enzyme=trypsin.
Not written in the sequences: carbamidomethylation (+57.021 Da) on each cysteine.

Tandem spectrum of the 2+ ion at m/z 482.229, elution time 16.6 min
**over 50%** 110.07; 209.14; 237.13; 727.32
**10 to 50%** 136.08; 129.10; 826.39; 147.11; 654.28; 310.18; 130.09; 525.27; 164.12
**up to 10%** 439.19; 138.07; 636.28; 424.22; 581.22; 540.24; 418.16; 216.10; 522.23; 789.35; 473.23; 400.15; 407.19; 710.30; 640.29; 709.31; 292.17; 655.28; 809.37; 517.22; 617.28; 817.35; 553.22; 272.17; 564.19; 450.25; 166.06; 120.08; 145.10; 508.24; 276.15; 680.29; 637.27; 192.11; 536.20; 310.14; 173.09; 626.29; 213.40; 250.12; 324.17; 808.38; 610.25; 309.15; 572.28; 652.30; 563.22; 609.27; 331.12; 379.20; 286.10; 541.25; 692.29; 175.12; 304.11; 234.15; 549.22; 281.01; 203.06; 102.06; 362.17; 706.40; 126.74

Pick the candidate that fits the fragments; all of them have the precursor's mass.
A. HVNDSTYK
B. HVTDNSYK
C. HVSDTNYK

Select C (HVSDTNYK).

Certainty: very strong
What each peak is:
  110.07 imm(H)
  209.14 a2
  237.13 b2
  727.32 y6
  136.08 imm(Y)
  129.10 y1-H2O
  826.39 y7
  147.11 y1
  654.28 b6
  310.18 y2
  130.09 y1-NH3
  525.27 y4
  439.19 b4
  636.28 b6-H2O
  424.22 y3
  540.24 b5
  418.16 int SDTN
  216.10 int TN
  522.23 b5-H2O
  789.35 a7
  473.23 prec-H2O^2
  407.19 y3-NH3
  710.30 y6-NH3
  640.29 y5
  709.31 y6-H2O
  292.17 y2-H2O
  809.37 y7-NH3
  817.35 b7
  508.24 y4-NH3
  626.29 a6
  324.17 b3
  808.38 y7-H2O
  331.12 int DTN
  286.10 int SDT-H2O
  304.11 int SDT
  203.06 int SD